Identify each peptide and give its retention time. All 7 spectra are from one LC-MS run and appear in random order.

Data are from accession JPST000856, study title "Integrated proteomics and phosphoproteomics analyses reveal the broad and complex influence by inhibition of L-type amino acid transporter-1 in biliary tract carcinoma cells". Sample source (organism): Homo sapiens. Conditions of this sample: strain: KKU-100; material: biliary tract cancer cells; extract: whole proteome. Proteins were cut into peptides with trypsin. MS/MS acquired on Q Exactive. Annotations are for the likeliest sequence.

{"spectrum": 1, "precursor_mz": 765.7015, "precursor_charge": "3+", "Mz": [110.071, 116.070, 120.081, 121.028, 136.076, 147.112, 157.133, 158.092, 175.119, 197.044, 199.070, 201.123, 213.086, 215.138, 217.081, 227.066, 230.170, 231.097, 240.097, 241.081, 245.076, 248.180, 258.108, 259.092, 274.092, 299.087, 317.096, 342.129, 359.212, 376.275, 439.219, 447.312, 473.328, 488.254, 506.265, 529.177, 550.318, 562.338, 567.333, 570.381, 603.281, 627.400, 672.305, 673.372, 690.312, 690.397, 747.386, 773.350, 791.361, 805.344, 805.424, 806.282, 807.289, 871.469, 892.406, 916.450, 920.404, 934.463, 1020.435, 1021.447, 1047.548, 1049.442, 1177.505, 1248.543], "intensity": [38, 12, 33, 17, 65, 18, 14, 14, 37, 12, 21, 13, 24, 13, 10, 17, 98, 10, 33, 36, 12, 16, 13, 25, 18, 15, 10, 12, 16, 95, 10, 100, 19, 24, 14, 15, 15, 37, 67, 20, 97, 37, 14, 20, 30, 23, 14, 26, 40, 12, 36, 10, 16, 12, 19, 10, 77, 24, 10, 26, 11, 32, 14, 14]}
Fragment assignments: 447.312: y2; 230.170: tag ion; 603.281: b3; 376.275: y1; 920.404: b6; 791.361: b5; 562.338: y3; 805.424: y5; 241.081: int. EE-H2O; 240.097: int. EQ-H2O; 1049.442: b7; 690.312: b4; 1021.447: a7; 773.350: b5-H2O; 259.092: int. EE; 934.463: y6; 488.254: b2; 213.086: int. TE-H2O; 690.397: y4; 673.372: y4-NH3; 892.406: a6; 227.066: int. EN(+0.98)-H2O; 359.212: b1; 672.305: b4-H2O; 1248.543: b9; 1177.505: b8; 258.108: int. EQ; 245.076: int. EN(+0.98); 1047.548: y7; 231.097: int. TE; 916.450: y6-H2O; 217.081: int. EN(+0.98)-CO
Possible peptides:
1. (+229.16)-EEN(+0.98)STEEQALEDQN(+0.98)AK(+229.16) [0.99]
Eluted at 74.7 min

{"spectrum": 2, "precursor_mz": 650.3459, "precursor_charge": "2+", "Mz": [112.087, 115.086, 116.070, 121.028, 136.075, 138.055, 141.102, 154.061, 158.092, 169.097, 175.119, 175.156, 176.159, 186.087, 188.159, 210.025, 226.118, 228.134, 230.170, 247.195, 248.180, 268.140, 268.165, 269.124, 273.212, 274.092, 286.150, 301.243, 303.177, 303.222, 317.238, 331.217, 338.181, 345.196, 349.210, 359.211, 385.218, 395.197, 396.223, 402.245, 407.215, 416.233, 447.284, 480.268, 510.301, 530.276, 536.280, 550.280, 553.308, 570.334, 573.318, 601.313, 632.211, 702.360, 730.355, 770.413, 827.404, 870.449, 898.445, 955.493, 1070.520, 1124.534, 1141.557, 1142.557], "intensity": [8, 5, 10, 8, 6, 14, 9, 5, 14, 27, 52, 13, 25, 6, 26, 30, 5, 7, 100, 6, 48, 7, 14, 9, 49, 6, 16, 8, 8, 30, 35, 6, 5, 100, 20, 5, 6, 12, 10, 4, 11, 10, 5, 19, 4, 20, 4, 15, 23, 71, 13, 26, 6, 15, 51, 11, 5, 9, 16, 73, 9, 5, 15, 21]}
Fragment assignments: 230.170: tag ion; 345.196: b1; 955.493: y9; 570.334: y5; 175.119: y1; 730.355: b5; 169.097: int. PA; 601.313: b4; 553.308: y5-NH3; 530.276: b3; 898.445: b7; 286.150: y2-NH3; 702.360: a5; 158.092: y1-NH3; 268.165: int. PAV; 573.318: a4; 770.413: y7; 416.233: b2; 396.223: int. PAVQ; 141.102: int. PA-CO; 870.449: a7; 303.177: y2; 112.087: Imm-R-NH3; 228.134: int. VQ; 186.087: int. AN; 385.218: y3-NH3; 827.404: b6; 402.245: y3
Possible peptides:
1. (+229.16)-N(+0.98)ANAEPAVQR [0.99]
Eluted at 44.0 min

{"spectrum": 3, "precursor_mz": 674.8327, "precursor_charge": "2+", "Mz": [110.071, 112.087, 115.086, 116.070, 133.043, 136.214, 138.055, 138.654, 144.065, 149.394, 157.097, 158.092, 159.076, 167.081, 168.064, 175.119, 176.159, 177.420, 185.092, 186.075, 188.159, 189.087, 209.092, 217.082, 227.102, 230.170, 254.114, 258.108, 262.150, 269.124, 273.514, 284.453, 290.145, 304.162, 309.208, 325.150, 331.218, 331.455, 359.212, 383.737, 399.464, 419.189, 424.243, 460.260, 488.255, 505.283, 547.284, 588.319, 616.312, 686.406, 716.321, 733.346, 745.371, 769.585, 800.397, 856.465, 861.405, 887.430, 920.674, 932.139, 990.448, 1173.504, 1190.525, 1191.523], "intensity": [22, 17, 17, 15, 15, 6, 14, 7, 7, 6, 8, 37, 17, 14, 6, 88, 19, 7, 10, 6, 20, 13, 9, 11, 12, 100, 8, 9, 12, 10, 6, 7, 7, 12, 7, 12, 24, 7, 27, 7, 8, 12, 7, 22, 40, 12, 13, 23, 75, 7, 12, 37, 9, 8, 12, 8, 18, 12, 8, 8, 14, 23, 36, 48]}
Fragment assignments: 230.170: tag ion; 175.119: y1; 616.312: b3; 488.255: b2; 158.092: y1-NH3; 733.346: y7; 359.212: b1; 331.218: a1; 588.319: a3; 460.260: a2; 861.405: y8; 112.087: Imm-R-NH3; 159.076: int. SA; 990.448: y9; 167.081: int. PS-H2O; 189.087: int. SE-CO; 304.162: y2; 800.397: b5; 716.321: y7-NH3; 887.430: b6; 217.082: int. SE; 185.092: int. PS; 258.108: int. Q(+0.98)Q; 157.097: int. PS-CO
Possible peptides:
1. (+229.16)-EQ(+0.98)QPSSASER [0.99]
Eluted at 33.4 min

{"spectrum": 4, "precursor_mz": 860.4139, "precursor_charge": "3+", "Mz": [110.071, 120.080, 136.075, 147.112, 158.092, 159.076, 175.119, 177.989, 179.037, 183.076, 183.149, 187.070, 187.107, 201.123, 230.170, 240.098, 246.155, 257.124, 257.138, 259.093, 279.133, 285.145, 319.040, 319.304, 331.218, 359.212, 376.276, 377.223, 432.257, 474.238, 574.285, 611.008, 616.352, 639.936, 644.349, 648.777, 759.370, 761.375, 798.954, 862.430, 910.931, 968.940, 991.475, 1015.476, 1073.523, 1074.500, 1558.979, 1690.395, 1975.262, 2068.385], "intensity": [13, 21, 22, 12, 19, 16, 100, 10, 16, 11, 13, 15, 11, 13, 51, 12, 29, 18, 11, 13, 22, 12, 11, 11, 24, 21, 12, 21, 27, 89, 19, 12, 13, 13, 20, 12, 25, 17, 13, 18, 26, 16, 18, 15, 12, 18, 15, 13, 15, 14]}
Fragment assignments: 175.119: y1; 474.238: b2; 230.170: tag ion; 246.155: y2; 432.257: y4; 910.931: y17++; 759.370: b5; 331.218: a1; 359.212: b1; 644.349: b4; 574.285: y10++; 158.092: y1-NH3; 862.430: y8; 991.475: y9; 1074.500: b18++; 761.375: y7; 159.076: int. SA; 187.070: int. GE; 616.352: a4; 259.093: int. EE; 187.107: int. VS
Possible peptides:
1. (+229.16)-EN(+0.98)GIN(+0.98)GELTSADRETAEEVSAR [0.99]
Eluted at 85.1 min

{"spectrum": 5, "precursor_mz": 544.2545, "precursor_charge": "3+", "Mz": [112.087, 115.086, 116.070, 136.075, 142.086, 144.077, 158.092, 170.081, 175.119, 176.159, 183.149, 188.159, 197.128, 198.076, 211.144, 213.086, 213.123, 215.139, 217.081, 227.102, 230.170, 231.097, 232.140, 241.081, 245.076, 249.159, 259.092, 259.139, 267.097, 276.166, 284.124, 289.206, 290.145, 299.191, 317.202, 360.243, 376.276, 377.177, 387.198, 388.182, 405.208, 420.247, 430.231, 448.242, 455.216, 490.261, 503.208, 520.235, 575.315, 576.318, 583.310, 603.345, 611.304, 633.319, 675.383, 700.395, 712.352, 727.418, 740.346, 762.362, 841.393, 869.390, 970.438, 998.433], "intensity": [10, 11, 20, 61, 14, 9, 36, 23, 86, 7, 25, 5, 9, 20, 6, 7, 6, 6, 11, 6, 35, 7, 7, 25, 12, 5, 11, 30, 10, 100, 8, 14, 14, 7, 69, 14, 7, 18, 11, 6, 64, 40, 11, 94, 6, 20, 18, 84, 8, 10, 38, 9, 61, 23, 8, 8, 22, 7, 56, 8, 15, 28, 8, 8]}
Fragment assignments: 276.166: y2; 448.242: b2; 175.119: y1; 520.235: y4; 317.202: b1; 405.208: y3; 136.075: Imm-Y; 611.304: b3; 740.346: b4; 420.247: a2; 583.310: a3; 158.092: y1-NH3; 230.170: tag ion; 259.139: y2-NH3; 869.390: b5; 241.081: int. EE-H2O; 633.319: y5; 712.352: a4; 503.208: y4-NH3; 841.393: a5; 289.206: a1; 245.076: int. N(+0.98)E; 387.198: y3-H2O; 217.081: int. N(+0.98)E-CO; 259.092: int. EE; 430.231: b2-H2O; 112.087: Imm-R-NH3; 998.433: b6; 970.438: a6; 762.362: y6; 231.097: int. ET; 213.086: int. ET-H2O; 388.182: y3-NH3
Possible peptides:
1. (+229.16)-SMYEEEIN(+0.98)ETR [0.99]
Eluted at 72.4 min

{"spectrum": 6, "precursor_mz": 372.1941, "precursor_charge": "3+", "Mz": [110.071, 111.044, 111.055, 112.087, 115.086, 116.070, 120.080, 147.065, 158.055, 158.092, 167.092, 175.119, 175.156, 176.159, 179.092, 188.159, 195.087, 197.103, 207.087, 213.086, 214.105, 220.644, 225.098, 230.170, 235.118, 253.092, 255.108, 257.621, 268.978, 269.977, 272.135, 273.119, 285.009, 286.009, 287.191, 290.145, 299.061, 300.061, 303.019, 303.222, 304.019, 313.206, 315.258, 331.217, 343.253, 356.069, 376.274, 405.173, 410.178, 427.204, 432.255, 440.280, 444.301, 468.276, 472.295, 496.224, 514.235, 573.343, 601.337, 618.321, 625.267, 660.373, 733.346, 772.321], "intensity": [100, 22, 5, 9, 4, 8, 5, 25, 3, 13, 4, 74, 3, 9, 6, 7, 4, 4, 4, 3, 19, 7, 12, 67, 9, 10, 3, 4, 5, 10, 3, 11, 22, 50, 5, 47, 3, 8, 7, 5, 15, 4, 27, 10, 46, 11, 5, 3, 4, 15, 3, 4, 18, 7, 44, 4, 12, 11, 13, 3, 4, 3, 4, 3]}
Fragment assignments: 110.071: Imm-H; 175.119: y1; 230.170: tag ion; 290.145: y2; 343.253: b1; 472.295: b2; 315.258: a1; 214.105: y3++; 444.301: a2; 427.204: y3; 601.337: b3; 158.092: y1-NH3; 514.235: y4; 225.098: int. SH; 273.119: y2-NH3; 573.343: a3; 253.092: int. HN(+0.98); 112.087: Imm-R-NH3; 496.224: y4-H2O; 257.621: y4++; 207.087: int. SH-H2O; 197.103: int. SH-CO; 410.178: y3-NH3; 625.267: y5-H2O; 772.321: y6; 272.135: y2-H2O
Possible peptides:
1. (+229.16)-LEESHN(+0.98)R [0.99]
Eluted at 33.9 min

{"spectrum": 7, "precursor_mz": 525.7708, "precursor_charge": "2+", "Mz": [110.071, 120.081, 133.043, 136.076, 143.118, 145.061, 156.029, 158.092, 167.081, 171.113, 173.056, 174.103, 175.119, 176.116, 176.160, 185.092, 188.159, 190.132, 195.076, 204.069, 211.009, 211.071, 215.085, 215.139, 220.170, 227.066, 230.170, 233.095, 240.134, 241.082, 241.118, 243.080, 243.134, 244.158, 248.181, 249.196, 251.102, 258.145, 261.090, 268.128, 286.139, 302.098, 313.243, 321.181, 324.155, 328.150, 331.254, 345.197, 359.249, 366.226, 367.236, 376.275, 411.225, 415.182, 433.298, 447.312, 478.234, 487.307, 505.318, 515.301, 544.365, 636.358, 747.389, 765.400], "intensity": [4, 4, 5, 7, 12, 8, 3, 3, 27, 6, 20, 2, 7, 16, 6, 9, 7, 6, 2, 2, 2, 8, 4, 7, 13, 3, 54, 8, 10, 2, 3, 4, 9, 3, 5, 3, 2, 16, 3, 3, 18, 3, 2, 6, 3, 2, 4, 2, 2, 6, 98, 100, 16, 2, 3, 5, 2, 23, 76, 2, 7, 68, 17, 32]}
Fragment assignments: 376.275: y1; 505.318: y2; 636.358: y3; 230.170: tag ion; 765.400: y4; 487.307: y2-H2O; 173.056: b2; 286.139: b3; 747.389: y4-H2O; 258.145: a3; 143.118: int. GL-CO; 243.134: int. LE; 145.061: a2; 233.095: int. EM-CO; 215.139: int. LE-CO; 171.113: int. GL; 243.080: int. EM-H2O; 268.128: b3-H2O; 261.090: int. EM; 359.249: y1-NH3; 415.182: b4
Possible peptides:
1. DGLEMEK(+229.16) [0.98]
Eluted at 63.4 min